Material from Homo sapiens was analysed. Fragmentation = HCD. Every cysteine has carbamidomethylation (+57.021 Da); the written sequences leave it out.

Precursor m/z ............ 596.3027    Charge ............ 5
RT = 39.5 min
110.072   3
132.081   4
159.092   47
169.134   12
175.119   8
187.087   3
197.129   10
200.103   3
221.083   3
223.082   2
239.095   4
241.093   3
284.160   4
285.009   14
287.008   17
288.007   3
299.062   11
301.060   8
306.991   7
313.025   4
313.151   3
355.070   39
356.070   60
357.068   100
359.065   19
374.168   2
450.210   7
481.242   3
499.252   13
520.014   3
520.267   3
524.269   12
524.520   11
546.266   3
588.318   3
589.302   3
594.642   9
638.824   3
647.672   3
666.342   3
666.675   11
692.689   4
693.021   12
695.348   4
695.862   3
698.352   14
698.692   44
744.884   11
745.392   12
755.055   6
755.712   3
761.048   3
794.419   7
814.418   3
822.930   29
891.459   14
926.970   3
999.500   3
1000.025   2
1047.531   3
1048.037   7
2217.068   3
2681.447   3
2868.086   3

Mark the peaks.
y1 +R (175.119) | y5 (546.266) | y12²⁺ (695.348) | y13²⁺ +V (744.884) | y14²⁺ +V (794.419) | y15²⁺ +G (822.930) | y16²⁺ +H (891.459) | y16³⁺ (594.642) | y17²⁺ +A (926.970) | y19³⁺ +GS (666.342) | y20²⁺ +P (1047.531) | y20³⁺ (698.692) | b2 +PV (197.129) | b3 +S (284.160) | b5 +SQ (499.252) | b7 +AQ (698.352) | y15-NH3²⁺ (814.418) | b5-H2O (481.242) | a2 (169.134) | int PGSA (313.151) | int SSQA (374.168) | int PGSAH (450.210) | Imm-H (110.072) | Imm-W (159.092) | y13²⁺ iso1 (745.392) | y20²⁺ iso1 (1048.037)

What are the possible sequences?
PVSSQAQWPGSAHGVVLRPPENHNAGER
Posterior probability: 99%

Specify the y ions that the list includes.
y1, y5, y12, y13, y14, y15, y16, y17, y19 and y20.

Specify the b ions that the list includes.
b2, b3, b5 and b7.

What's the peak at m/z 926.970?
The m/z 926.970 peak is y17²⁺, meaning the last 17 residues (AHGVVLRPPENHNAGER), charge 2+.